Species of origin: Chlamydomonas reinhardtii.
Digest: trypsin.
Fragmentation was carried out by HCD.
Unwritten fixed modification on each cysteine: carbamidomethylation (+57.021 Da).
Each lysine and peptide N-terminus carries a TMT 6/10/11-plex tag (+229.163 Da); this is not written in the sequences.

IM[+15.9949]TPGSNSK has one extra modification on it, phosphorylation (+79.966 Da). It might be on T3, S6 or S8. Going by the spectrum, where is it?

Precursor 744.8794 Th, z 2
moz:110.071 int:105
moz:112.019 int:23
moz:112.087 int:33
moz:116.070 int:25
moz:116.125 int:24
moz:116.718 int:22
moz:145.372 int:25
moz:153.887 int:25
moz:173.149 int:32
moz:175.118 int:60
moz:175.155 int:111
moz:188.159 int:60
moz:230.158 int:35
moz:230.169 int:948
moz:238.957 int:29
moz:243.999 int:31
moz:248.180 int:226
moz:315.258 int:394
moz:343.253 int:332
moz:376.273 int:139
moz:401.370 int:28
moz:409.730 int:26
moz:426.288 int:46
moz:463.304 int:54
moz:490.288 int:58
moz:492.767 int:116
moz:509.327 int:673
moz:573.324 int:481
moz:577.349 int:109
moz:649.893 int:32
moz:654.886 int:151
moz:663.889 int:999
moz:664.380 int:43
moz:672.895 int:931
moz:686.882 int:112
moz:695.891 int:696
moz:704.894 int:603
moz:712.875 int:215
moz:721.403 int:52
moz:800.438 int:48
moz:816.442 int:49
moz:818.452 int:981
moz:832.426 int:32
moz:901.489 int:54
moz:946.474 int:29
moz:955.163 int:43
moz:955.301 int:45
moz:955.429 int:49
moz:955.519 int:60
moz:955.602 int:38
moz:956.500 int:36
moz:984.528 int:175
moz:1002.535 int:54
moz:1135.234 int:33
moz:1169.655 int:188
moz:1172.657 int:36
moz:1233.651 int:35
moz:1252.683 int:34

On the basis of y4 at 664.380, y5 at 721.403 and y6 at 818.452, the site that fits is T3, not S6. The signal assigned to y2 at 463.304, y3 at 577.349 and y6 at 818.452 is compatible with T3 and not with S8. The site is T3: IM[+15.9949]T[+79.9663]PGSNSK.

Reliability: 99%
Assigned peaks:
230.169: intact tag
315.258: a1
343.253: b1
376.273: y1
409.730: y6++
426.288: b2-CH4SO
463.304: y2
490.288: b2
573.324: b3-H3PO4
577.349: y3
664.380: y4
695.891: p-H3PO4++
712.875: p-CH4SO++
721.403: y5
800.438: y6-H2O
818.452: y6
901.489: y7-H3PO4